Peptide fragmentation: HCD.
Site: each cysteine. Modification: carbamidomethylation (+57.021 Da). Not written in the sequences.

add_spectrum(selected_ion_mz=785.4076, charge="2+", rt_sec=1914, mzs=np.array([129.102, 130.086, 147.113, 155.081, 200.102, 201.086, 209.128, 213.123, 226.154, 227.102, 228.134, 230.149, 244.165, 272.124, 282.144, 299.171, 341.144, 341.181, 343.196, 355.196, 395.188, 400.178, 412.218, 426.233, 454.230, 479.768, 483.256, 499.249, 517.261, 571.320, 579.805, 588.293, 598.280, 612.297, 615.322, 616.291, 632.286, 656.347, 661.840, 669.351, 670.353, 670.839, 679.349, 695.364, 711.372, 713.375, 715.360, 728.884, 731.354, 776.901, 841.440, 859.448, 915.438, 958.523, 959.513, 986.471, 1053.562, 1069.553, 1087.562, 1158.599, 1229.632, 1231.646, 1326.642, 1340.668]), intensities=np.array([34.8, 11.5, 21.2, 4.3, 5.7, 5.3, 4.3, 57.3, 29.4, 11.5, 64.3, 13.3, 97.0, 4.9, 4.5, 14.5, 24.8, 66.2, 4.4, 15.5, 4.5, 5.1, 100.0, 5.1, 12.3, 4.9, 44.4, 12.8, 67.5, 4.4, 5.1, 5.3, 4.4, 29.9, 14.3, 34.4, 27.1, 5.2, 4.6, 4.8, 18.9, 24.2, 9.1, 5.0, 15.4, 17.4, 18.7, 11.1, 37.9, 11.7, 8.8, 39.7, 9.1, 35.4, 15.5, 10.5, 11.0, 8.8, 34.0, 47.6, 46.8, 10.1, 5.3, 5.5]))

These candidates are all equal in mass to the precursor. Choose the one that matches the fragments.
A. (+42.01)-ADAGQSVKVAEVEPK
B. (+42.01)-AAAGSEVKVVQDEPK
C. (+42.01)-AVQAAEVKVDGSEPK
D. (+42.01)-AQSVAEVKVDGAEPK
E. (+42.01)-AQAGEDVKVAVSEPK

Selected: C, (+42.01)-AVQAAEVKVDGSEPK.

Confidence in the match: 99%
What each peak is:
412.22	b4
244.17	y2
517.26	y5
341.18	b3
228.13	internal-VQ
213.12	b2
1158.60	y11
1229.63	y12
483.26	b5
859.45	y8
731.35	y7
958.52	y9
129.10	y1-18
1087.56	y10
612.30	b6
226.15	y2-18
632.29	y6
670.84	y13-17^2+
147.11	y1
355.20	y3-18
711.37	b7
299.17	internal-VQA
615.32	y12^2+
499.25	y5-18
776.90	p-17^2+
130.09	y1-17
227.10	internal-EP
728.88	y14^2+
1053.56	b10
679.35	y13^2+
1069.55	y10-18
841.44	y8-18
200.10	internal-QA
1340.67	y13-17
201.09	internal-AE
1326.64	b13
579.81	y11^2+
272.12	internal-AAE
479.77	y9^2+
395.19	b4-17
343.20	internal-KVD